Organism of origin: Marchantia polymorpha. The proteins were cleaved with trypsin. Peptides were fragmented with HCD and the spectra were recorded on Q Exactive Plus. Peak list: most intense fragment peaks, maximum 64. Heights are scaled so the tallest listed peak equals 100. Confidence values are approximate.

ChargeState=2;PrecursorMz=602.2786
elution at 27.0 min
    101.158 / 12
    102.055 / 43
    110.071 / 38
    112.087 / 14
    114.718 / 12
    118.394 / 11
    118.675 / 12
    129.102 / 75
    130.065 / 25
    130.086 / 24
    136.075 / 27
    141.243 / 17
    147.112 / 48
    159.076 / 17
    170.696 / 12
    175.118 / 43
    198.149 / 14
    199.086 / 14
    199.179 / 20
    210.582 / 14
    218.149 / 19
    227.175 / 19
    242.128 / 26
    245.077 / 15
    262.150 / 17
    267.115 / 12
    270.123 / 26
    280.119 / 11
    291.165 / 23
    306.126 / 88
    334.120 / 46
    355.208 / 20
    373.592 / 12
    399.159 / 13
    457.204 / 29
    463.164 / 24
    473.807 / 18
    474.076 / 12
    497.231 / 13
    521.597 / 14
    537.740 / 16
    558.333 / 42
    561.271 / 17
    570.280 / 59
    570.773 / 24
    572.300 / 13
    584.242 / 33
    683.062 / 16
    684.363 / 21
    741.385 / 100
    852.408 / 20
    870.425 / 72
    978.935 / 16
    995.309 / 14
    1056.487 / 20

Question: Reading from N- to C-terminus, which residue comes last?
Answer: K, lysine.

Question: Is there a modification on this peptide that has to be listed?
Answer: Yes, as follows: oxidation on M1.

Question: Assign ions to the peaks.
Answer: 147.112 (y1+ +K) | 218.149 (y2+ +A) | 355.208 (y3+ +H) | 684.363 (y6+ +TVE) | 741.385 (y7+ +G) | 870.425 (y8+ +E) | 334.120 (b2+ +M(ox)W) | 463.164 (b3+ +E) | 129.102 (y1-H2O+) | 130.086 (y1-NH3+) | 852.408 (y8-H2O+) | 270.123 (b2-CH4SO+) | 306.126 (a2+) | 102.055 (imm E) | 110.071 (imm H)

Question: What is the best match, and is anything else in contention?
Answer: {"M(ox)WEGTVEHAK": 0.99}

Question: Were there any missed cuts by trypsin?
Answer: There are none.